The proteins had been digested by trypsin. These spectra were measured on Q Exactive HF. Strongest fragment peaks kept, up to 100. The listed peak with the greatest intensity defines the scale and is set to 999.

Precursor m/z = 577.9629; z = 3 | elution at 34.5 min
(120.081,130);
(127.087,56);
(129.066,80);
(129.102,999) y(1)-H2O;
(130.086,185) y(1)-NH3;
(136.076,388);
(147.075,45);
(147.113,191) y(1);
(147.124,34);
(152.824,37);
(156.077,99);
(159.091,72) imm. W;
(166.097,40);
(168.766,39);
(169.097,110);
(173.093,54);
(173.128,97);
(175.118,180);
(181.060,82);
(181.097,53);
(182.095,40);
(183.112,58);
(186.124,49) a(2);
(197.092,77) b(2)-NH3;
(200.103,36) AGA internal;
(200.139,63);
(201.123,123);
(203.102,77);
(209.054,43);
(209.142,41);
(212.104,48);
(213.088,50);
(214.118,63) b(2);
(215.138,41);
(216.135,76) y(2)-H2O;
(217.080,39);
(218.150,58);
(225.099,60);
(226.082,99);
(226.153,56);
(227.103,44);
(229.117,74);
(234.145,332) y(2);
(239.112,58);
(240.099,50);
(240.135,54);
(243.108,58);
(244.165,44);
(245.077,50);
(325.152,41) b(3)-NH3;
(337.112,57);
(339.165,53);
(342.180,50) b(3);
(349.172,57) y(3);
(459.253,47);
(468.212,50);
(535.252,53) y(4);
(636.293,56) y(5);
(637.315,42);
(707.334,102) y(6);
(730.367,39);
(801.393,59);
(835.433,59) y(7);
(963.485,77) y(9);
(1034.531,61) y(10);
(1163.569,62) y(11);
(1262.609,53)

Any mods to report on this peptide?
No, none.

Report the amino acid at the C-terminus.
Residue: lysine (K).

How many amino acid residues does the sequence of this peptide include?
16 amino acid residues.

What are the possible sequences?
VNQQVEAGAKATWDSK
Match confidence: 99%

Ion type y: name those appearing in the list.
y1, y2, y3, y4, y5, y6, y7, y9, y10 and y11.